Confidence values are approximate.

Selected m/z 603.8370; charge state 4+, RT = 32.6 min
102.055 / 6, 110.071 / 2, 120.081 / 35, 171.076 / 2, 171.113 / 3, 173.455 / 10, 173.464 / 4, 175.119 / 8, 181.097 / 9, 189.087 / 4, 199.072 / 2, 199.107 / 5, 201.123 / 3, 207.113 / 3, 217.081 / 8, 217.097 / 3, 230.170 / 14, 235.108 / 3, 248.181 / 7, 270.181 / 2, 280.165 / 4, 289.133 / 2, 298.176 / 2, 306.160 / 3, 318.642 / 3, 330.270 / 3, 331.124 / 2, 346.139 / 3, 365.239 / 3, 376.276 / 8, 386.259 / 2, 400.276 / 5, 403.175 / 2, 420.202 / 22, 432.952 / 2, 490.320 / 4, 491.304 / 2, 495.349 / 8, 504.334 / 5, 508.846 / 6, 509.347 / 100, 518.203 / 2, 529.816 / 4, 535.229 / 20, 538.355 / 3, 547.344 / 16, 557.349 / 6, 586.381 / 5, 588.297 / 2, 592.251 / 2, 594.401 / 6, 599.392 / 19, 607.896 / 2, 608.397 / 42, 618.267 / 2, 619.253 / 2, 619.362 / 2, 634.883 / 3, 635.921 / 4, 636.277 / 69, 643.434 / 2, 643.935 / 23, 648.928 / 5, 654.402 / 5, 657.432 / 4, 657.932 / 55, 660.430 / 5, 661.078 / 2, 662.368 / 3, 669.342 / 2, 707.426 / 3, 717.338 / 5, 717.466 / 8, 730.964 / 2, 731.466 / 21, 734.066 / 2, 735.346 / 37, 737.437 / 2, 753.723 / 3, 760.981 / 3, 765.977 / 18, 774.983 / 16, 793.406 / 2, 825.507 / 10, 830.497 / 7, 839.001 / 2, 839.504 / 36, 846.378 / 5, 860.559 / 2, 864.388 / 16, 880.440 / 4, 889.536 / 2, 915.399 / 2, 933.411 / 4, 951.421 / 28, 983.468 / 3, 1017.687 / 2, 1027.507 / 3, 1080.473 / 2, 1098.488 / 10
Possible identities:
#1 [TMT6plex]-GLFIK[TMT6plex]PTVFSEVTDNMR | confident
Mods: a TMT 6/10/11-plex tag on the N-terminus and a TMT 6/10/11-plex tag on K5; Mass error: -4.1 ppm; Matched intensity: 77%; Cleavages seen: 14 of 16
Fragment annotation:
  102.055 imm. E
  120.081 imm. F
  171.113 int(PT-CO)
  175.119 y1
  181.097 int(PT-H2O)
  189.087 int(SE-CO)
  199.072 int(SE-H2O)
  199.107 int(PT)
  201.123 int(TV)
  207.113 int(FS-CO)
  217.081 int(SE)
  217.097 int(FS-H2O)
  230.170 intact tag
  235.108 int(FS)
  280.165 int(PTV-H2O)
  289.133 y2-NH3
  298.176 int(PTV)
  306.160 y2
  318.642 y5++
  331.124 int(TDN)
  400.276 b2
  403.175 y3-NH3
  420.202 y3
  509.347 b5++
  518.203 y4-NH3
  535.229 y4
  547.344 b3
  599.392 b7-H2O++
  608.397 b7++
  618.267 y5-H2O
  619.253 y5-NH3
  636.277 y5
  648.928 b8-H2O++
  657.932 b8++
  660.430 b4
  717.338 y6-H2O
  731.466 b9++
  735.346 y6
  765.977 b10-H2O++
  774.983 b10++
  830.497 b11-H2O++
  839.504 b11++
  846.378 y7-H2O
  864.388 y7
  933.411 y8-H2O
  951.421 y8
  1017.687 b5
  1080.473 y9-H2O
  1098.488 y9

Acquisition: The specimen is from Homo sapiens. Sample details: material: sperm from semen; clinical group: normal. Cleavage enzyme: trypsin. Instrument = Orbitrap Fusion; fragmentation = HCD.